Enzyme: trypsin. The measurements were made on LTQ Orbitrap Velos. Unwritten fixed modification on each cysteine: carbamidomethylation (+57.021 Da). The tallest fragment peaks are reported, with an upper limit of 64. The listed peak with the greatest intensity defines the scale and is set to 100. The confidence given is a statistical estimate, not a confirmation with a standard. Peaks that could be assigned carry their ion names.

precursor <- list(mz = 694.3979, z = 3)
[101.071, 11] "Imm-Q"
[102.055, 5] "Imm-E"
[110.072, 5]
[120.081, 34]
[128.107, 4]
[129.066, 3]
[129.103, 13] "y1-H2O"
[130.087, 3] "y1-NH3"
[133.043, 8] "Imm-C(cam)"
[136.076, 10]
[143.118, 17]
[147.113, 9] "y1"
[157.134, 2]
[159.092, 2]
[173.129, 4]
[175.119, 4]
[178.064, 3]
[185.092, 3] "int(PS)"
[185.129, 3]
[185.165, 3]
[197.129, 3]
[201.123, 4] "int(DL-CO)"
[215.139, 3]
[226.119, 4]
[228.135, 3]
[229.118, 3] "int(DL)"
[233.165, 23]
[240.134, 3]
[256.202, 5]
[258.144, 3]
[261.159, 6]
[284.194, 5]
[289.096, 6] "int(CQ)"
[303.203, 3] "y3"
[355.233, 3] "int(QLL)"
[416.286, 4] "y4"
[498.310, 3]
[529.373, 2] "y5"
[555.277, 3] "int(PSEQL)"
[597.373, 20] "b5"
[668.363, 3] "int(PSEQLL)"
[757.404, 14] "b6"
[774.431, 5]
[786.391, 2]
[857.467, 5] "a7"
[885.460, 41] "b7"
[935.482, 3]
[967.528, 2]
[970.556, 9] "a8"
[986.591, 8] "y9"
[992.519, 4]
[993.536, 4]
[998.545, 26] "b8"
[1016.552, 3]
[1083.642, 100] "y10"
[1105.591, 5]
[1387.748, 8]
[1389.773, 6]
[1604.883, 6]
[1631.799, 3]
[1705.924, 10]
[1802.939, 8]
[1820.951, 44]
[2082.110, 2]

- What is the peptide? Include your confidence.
  LRDLVCQLPSEQLLLGVK
Estimated probability: 0.99

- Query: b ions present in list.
  b5, b6, b7 and b8.